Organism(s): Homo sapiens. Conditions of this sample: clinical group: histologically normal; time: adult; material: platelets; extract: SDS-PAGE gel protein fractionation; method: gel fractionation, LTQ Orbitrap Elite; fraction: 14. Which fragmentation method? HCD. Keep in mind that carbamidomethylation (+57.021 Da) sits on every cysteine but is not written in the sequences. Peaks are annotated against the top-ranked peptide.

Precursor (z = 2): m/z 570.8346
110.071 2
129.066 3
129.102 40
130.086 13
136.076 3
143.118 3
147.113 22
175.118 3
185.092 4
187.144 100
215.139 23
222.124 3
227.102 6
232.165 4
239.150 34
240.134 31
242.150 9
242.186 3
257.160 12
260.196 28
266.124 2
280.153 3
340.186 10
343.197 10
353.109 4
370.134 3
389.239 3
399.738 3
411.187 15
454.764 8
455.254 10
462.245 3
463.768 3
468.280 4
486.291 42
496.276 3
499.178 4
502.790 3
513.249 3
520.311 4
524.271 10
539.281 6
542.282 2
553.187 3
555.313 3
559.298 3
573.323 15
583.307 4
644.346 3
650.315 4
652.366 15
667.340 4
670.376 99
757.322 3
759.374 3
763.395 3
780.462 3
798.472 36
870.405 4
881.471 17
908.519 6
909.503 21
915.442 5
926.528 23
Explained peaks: 147.11 -> y1 +K | 260.20 -> y2 +L | 389.24 -> y3 +E | 486.29 -> y4 +P | 573.32 -> y5 +S | 670.38 -> y6 +P | 798.47 -> y7 +K | 399.74 -> y7^2 | 926.53 -> y8 +Q | 463.77 -> y8^2 | 520.31 -> y9^2 +L | 215.14 -> b2 +TL | 343.20 -> b3 +Q | 881.47 -> b8 | 129.10 -> y1-H2O | 130.09 -> y1-NH3 | 242.19 -> y2-H2O | 468.28 -> y4-H2O | 555.31 -> y5-H2O | 652.37 -> y6-H2O | 780.46 -> y7-H2O | 908.52 -> y8-H2O | 909.50 -> y8-NH3 | 454.76 -> y8-H2O^2 | 455.25 -> y8-NH3^2 | 187.14 -> a2 | 185.09 -> int(PS) | 227.10 -> int(PE) | 242.15 -> int(LQ) | 257.16 -> int(QK) | 340.19 -> int(PEL) | 411.19 -> int(PSPE) | 524.27 -> int(PSPEL)
Proposed sequence: TLQKPSPELK (prob. 99%)
Modified residues: none | Error: -0.3 ppm | Matched intensity: 79% | Bonds covered: 9 of 9 | Organism: Homo sapiens | Neutral mass: 1139.655 Da | Order not fixed by the main ion series: none